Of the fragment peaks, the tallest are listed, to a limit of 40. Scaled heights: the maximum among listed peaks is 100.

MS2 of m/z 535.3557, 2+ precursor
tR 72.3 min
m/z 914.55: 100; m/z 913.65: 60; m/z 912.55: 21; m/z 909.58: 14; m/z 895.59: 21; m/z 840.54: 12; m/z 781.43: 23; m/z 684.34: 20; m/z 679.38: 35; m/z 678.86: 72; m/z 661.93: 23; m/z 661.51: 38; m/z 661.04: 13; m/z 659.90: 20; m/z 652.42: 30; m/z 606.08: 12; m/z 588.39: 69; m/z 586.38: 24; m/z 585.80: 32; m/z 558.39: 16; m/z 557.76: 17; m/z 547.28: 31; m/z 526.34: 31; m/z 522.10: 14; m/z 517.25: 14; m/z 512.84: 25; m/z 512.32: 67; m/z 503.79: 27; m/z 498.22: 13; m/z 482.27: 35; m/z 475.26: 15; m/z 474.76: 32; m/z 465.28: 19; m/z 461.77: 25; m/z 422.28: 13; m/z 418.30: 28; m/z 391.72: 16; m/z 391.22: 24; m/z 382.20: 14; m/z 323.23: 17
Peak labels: 418.30 -> b1, 465.28 -> y4-NH3, 475.26 -> b2, 482.27 -> y4, 526.34 -> parent-H2O 2+, 588.39 -> b3, 652.42 -> y6, 895.59 -> b6
Possible sequences:
- [TMTpro]-LGIPPLR, probability 95%
Calculated monoisotopic mass: 1068.6980 Da
Error: -1.1 ppm
Matched intensity: 22%
Bond coverage: 4 of 6
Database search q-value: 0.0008
Protein match: Beta-glucosidase (KY5_1020c, A0A291Q3E8)
Residues whose order the peaks leave open: P4-L6

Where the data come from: The sample material stems from Streptomyces formicae. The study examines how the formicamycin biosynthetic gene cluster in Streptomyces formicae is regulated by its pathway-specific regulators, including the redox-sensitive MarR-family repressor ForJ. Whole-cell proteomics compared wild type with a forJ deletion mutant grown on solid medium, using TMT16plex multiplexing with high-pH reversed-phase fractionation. Sample details: material: whole-cell biomass; medium: SFM agar; time: 5 days growth. For digestion, trypsin was used. Fragment spectra were generated by CID and measured on Orbitrap Eclipse. The fragment scans are low resolution (about ±0.5 m/z).